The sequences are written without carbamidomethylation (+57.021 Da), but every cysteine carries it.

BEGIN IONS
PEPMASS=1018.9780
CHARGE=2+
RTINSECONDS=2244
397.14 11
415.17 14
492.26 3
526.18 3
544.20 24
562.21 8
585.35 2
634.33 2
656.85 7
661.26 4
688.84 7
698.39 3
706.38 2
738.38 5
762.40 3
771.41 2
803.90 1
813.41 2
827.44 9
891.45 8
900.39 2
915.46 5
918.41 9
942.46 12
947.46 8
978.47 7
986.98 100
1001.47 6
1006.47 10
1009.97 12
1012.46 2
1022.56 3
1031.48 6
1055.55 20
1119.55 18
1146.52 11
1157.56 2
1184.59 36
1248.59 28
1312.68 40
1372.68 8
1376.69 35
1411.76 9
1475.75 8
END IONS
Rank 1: (+27.99)-DTSTEVKELDEQAAAVM(+15.99)R
Posterior probability: 70%
Runners-up: DTS(+27.99)TEVKELDEQAAAVM(+15.99)R (10%)
The site of the modification is ambiguous.
Observed mass: 2035.941 Da
Ions assigned (best match): 492.26 is y4, 544.20 is b5-H2O, 562.21 is b5, 634.33 is y6, 656.85 is y12-CH4SO^2+, 661.26 is b6, 688.84 is y12^2+, 698.39 is y7-CH4SO, 706.38 is y13-CH4SO^2+, 738.38 is y13^2+, 762.40 is y7, 827.44 is y8-CH4SO, 891.45 is y8, 900.39 is b8-H2O, 915.46 is y17-CH4SO^2+, 918.41 is b8, 942.46 is y9-CH4SO, 947.46 is y17^2+, 986.98 is prec-CH4SO^2+, 1006.47 is y9, 1009.97 is prec-H2O^2+, 1031.48 is b9, 1055.55 is y10-CH4SO, 1119.55 is y10, 1146.52 is b10, 1184.59 is y11-CH4SO, 1248.59 is y11, 1312.68 is y12-CH4SO, 1376.69 is y12, 1411.76 is y13-CH4SO, 1475.75 is y13

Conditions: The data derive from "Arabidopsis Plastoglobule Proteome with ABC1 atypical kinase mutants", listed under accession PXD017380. Source organism: Arabidopsis thaliana. The sample: strain: Col-0; time: 2.5 weeks growth; medium: soil, 16 hour photoperiod. The protein sample was treated with trypsin for digestion. Source instrument: Q Exactive.